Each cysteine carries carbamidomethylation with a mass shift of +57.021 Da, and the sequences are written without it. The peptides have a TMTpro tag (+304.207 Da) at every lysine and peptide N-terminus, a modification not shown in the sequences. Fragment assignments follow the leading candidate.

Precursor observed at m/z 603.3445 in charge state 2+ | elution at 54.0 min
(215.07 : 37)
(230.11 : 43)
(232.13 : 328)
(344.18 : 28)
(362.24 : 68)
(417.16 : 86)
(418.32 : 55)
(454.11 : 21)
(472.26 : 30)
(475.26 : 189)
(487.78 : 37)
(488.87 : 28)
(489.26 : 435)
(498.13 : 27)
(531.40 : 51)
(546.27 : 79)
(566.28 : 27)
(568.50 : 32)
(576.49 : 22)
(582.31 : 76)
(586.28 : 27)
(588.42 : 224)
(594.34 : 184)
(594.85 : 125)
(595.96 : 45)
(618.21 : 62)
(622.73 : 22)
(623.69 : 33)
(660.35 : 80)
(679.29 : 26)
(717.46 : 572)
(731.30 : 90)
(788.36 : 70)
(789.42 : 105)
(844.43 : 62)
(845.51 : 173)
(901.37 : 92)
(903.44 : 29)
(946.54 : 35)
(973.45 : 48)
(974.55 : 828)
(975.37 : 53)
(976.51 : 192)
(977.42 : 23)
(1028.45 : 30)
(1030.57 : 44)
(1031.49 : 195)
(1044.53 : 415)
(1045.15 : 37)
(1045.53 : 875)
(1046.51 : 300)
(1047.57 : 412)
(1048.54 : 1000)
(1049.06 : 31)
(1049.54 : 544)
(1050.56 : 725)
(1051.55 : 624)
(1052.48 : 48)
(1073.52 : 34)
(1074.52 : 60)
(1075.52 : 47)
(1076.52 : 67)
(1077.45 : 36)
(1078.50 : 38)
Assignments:
232.13 y2
489.26 y4
618.21 y5
731.30 y6
844.43 y7
362.24 b1
475.26 b2
588.42 b3
717.46 b4
845.51 b5
974.55 b6
1031.49 b7
215.07 y2-NH3
344.18 y3-NH3
472.26 y4-NH3
946.54 a6
594.34 precursor-H2O++
975.37 b6 13C
Interpretation: GLLEQEGR
ID confidence: 99%
Other contenders: none found
Chemical formula: C45[13C]7H89N13[15N]2O17
Calculated monoisotopic mass: 1204.6736 Da
Error: +0.7 ppm
Bond coverage: 7 of 7
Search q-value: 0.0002
Source protein: Putative iron binding protein from the HesB_IscA_SufA family (KY5_2146c, A0A291Q6U9)
Neutral mass: 1204.674 Da

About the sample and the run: Sample organism: Streptomyces formicae. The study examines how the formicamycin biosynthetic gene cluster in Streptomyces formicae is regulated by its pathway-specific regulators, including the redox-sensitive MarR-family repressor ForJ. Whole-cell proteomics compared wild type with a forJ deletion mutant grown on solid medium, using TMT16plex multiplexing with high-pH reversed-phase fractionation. The sample: material: whole-cell biomass; medium: SFM agar; time: 5 days growth. Protease for the digest: trypsin. For these measurements the instrument was Orbitrap Eclipse and fragmentation was done by CID. Fragment m/z values are accurate only to about 0.5.